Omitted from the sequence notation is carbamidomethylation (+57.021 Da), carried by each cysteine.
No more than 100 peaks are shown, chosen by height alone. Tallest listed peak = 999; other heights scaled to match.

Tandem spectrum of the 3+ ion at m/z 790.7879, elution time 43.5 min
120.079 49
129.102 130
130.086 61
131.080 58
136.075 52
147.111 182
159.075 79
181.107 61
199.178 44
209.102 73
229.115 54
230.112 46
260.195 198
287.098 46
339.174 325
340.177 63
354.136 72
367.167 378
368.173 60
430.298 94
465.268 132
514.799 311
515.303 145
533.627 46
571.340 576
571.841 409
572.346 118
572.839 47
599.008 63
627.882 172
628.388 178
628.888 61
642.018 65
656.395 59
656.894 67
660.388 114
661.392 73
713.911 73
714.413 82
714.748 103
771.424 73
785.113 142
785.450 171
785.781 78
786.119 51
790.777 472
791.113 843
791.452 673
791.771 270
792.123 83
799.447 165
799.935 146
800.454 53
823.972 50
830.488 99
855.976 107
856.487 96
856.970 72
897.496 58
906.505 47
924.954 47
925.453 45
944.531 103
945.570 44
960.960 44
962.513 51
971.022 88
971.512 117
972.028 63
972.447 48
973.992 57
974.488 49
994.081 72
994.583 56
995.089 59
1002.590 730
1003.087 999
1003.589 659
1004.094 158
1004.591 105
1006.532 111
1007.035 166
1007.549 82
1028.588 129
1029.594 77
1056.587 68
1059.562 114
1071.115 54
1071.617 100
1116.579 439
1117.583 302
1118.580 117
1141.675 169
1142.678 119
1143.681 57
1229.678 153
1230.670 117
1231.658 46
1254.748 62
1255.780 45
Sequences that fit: no confident match
Observed mass: 2369.342 Da

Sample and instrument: Proteins were subjected to digestion with trypsin. Instrument: Orbitrap Exploris 480; fragmentation: HCD.